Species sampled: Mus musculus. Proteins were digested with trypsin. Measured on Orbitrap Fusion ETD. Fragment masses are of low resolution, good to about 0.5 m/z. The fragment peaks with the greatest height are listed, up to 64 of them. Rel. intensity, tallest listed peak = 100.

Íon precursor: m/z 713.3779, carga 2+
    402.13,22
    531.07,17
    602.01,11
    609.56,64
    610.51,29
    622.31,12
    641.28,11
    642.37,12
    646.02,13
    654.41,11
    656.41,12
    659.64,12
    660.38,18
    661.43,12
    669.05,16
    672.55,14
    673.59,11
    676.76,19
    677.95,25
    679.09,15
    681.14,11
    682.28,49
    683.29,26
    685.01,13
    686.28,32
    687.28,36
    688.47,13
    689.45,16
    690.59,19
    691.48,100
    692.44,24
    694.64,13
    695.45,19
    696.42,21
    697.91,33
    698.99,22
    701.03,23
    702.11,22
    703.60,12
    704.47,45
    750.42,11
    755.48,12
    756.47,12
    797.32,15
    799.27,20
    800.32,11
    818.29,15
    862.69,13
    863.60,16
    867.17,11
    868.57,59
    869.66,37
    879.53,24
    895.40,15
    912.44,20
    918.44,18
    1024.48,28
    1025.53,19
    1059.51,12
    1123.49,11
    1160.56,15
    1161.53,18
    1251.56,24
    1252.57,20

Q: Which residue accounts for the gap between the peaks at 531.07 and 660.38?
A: Subtraction gives 129.31, which matches the residue mass of glutamate (E) (129.04).

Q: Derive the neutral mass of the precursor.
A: The neutral mass is 1424.741 Da, from (m/z − 1.00728) × 2.

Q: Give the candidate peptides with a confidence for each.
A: TFTFLREEVQR
Match confidence: 0.99

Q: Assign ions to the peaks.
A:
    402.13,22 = y3
    531.07,17 = y4
    602.01,11 = ?
    609.56,64 = ?
    610.51,29 = ?
    622.31,12 = ?
    641.28,11 = ?
    642.37,12 = ?
    646.02,13 = ?
    654.41,11 = ?
    656.41,12 = ?
    659.64,12 = ?
    660.38,18 = y5
    661.43,12 = ?
    669.05,16 = ?
    672.55,14 = ?
    673.59,11 = ?
    676.76,19 = ?
    677.95,25 = ?
    679.09,15 = ?
    681.14,11 = ?
    682.28,49 = ?
    683.29,26 = ?
    685.01,13 = ?
    686.28,32 = ?
    687.28,36 = ?
    688.47,13 = ?
    689.45,16 = ?
    690.59,19 = ?
    691.48,100 = ?
    692.44,24 = ?
    694.64,13 = ?
    695.45,19 = ?
    696.42,21 = ?
    697.91,33 = ?
    698.99,22 = ?
    701.03,23 = ?
    702.11,22 = ?
    703.60,12 = ?
    704.47,45 = precursor-H2O^2
    750.42,11 = ?
    755.48,12 = ?
    756.47,12 = ?
    797.32,15 = ?
    799.27,20 = ?
    800.32,11 = ?
    818.29,15 = ?
    862.69,13 = ?
    863.60,16 = ?
    867.17,11 = ?
    868.57,59 = ?
    869.66,37 = ?
    879.53,24 = ?
    895.40,15 = b7
    912.44,20 = y7-NH3
    918.44,18 = ?
    1024.48,28 = b8
    1025.53,19 = b8 M+1
    1059.51,12 = y8-NH3
    1123.49,11 = b9
    1160.56,15 = y9-NH3
    1161.53,18 = ?
    1251.56,24 = b10
    1252.57,20 = b10 M+1

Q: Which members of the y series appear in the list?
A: y3, y4 and y5.

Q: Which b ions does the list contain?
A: b7, b8, b9 and b10.

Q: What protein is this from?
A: V-type proton ATPase subunit a (Tcirg1, Q91W06), residues 64 to 74.